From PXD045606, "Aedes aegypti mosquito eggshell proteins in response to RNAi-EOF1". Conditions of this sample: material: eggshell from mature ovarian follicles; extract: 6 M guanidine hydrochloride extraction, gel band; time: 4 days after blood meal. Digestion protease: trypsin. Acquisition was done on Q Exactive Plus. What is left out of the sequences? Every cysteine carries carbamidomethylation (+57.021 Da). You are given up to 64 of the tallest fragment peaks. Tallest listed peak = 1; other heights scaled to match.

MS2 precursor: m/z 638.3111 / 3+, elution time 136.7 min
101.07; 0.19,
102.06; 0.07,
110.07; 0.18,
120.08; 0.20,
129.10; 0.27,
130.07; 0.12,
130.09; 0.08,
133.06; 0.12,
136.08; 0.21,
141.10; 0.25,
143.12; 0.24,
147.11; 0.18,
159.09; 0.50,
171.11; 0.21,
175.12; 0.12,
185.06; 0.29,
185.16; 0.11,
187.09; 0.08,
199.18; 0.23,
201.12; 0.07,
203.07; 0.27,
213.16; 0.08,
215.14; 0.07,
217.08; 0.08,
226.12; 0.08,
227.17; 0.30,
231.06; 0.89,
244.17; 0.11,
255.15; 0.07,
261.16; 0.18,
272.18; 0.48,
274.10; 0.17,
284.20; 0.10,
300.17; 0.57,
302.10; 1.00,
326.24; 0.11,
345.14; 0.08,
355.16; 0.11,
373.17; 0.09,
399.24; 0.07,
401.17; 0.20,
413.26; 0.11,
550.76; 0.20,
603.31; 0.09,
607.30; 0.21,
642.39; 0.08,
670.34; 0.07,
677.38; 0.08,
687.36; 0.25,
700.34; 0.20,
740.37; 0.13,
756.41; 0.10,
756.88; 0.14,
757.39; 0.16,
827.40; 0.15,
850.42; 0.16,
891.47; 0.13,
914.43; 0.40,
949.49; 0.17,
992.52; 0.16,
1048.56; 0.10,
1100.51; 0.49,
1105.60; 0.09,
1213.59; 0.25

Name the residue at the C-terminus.
K, lysine.

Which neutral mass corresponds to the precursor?
1911.911 Da. Working: subtract the proton mass 1.00728 from the m/z, then multiply by 3.

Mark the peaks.
147.11,y1 +K
261.16,y2 +N
603.31,y5 +NEV
740.37,y6 +H
827.40,y7 +S
914.43,y8 +S
1100.51,y9 +W
550.76,y9^2
1213.59,y10 +L
607.30,y10^2
756.88,y12^2 +LW
231.06,b2 +DD
302.10,b3 +A
401.17,b4 +V
129.10,y1-18
130.09,y1-17
203.07,a2
274.10,a3
373.17,a4
143.12,int AV-28
171.11,int AV
185.16,int VL-28
213.16,int VL
272.18,int LW-28
284.20,int AVL
300.17,int LW
399.24,int VLW
413.26,int LWL
102.06,Imm-E
110.07,Imm-H
159.09,Imm-W

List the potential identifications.
DDAVLWLWSSHNEVNK, probability 99%